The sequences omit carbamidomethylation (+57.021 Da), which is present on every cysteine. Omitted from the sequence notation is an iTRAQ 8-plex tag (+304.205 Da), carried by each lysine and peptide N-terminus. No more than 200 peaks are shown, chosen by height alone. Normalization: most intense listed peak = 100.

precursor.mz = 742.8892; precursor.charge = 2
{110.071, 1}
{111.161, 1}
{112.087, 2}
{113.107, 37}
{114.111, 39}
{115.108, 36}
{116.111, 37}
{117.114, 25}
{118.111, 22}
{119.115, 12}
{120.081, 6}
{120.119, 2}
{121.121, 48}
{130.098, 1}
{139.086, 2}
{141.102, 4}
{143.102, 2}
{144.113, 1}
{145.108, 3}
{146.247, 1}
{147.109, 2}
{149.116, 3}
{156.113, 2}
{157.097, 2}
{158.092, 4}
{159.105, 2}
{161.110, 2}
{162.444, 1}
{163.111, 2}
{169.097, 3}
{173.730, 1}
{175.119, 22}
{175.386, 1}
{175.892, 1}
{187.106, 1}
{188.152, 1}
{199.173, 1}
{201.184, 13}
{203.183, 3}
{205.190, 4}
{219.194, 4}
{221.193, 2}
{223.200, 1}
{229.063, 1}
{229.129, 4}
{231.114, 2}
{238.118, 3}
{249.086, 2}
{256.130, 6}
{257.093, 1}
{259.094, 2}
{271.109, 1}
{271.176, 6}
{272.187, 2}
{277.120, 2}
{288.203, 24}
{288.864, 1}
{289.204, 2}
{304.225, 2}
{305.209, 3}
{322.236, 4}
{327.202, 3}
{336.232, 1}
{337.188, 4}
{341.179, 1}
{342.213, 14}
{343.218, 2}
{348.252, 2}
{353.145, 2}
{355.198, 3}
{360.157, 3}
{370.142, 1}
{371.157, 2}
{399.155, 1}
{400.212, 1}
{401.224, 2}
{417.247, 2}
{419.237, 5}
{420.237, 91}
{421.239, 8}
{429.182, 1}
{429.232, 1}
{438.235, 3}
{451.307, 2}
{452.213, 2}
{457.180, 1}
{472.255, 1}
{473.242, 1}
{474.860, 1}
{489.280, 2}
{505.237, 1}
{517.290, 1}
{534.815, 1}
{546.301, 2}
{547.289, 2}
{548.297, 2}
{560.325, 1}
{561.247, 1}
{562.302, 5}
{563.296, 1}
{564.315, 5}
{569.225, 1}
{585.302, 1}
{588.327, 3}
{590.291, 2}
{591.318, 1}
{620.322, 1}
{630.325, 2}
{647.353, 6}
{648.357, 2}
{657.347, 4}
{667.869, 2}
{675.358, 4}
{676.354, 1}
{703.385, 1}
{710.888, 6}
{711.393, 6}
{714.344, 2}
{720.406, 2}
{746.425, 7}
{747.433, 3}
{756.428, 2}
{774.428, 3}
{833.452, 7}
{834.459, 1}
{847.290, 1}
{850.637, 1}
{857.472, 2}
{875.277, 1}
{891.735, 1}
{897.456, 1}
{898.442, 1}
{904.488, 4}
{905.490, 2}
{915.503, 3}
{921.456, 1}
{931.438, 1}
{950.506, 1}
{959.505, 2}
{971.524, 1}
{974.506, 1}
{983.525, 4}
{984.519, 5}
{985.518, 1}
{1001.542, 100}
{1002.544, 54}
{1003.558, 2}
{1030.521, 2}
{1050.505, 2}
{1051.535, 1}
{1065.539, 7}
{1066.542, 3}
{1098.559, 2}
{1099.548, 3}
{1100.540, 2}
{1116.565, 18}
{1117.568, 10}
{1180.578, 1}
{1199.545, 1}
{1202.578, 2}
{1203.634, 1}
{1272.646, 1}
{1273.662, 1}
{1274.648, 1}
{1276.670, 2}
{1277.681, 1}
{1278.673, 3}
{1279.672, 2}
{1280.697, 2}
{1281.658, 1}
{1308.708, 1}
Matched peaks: y1+ at 175.119, y2+ at 288.203, y3+ at 417.247, y4+ at 564.315, y7+ at 897.456, y9+ at 1065.539, b1+ at 420.237, b2+ at 517.290, b3+ at 588.327, b4+ at 675.358, b5+ at 774.428, b6+ at 921.456, y1-NH3+ at 158.092, y2-NH3+ at 271.176, y3-NH3+ at 400.212, y4-H2O+ at 546.301, y4-NH3+ at 547.289, y5-CH4SO+ at 647.353, y7-CH4SO+ at 833.452, y8-CH4SO+ at 904.488, y9-CH4SO+ at 1001.542, b4-H2O+ at 657.347, b5-H2O+ at 756.428, b6-CH4SO+ at 857.472, b7-H2O+ at 1050.505, a3+ at 560.325, precursor-CH4SO++ at 710.888, int(PAS-H2O) at 238.118, int(PAS) at 256.130, int(PASV) at 355.198, imm(R-NH3) at 112.087, reporter ion at 113.107, reporter ion at 114.111, reporter ion at 115.108, reporter ion at 116.111, reporter ion at 117.114, reporter ion at 118.111, reporter ion at 119.115, reporter ion at 120.119, reporter ion at 121.121, y2+ isotope at 289.204, b1+ isotope at 421.239, y5-CH4SO+ isotope at 648.357, precursor-CH4SO++ isotope at 711.393, y7-CH4SO+ isotope at 834.459, y8-CH4SO+ isotope at 905.490, y9-CH4SO+ isotope at 1002.544, y9+ isotope at 1066.542
Call: DPASVM(ox)FELR
Probability correct: 0.99
Also possible: none in contention
Mods: oxidation on M6
Formula: C58[13C]7H105N16[15N]O20S
Calculated mass: 1483.7648 Da
Precursor error: -0.6 ppm
Matched intensity: 71%
Backbone bonds with an ion: 9 of 9
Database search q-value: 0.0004
From protein: Multifunctional fusion protein (rbcS, Q9TK51)
Residues: 60-69
Neutral mass: 1483.764 Da
Stretches of unproven order: none

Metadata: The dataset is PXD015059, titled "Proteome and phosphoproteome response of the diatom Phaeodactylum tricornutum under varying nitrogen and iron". Species sampled: Phaeodactylum tricornutum. Experimental condition: material: cells. Cleaved with trypsin. Run on LTQ Orbitrap Velos.